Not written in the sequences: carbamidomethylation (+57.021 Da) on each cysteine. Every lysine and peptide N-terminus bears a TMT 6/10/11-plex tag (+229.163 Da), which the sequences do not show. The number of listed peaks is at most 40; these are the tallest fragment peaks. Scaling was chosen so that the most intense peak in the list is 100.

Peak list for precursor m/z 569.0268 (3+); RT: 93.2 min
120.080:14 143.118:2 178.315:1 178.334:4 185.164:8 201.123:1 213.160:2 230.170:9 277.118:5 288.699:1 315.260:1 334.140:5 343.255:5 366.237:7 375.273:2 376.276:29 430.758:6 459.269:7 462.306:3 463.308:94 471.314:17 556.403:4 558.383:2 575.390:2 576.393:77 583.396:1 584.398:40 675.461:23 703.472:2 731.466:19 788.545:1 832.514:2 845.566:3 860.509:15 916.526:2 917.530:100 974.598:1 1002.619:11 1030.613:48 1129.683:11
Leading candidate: LGAIFELGVTVK [uncertain, 60%] / LGAIFLEGVTVK [outside chance, 10%] / none of these [outside chance, 30%]
Precursor neutral mass: 1704.059 Da
Ions assigned, taking the likeliest candidate: 376.28 = y1, 576.39 = y3, 288.70 = y3(2+), 675.46 = y4, 845.57 = y6, 343.26 = b1, 471.31 = b3, 584.40 = b4, 731.47 = b5, 860.51 = b6, 1030.61 = b8, 1129.68 = b9, 558.38 = y3-18, 315.26 = a1, 556.40 = a4, 703.47 = a5, 832.51 = a6, 1002.62 = a8, 201.12 = internal-VT, 277.12 = internal-FE, 120.08 = immonium F, 230.17 = whole tag

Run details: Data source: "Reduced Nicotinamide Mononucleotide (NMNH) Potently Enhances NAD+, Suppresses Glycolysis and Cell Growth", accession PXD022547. In terms of species, the sample is from Homo sapiens. Conditions of this sample: material: cultured cells. Digestion enzyme: trypsin. MS instrument: Orbitrap Fusion Lumos | fragmentation: HCD.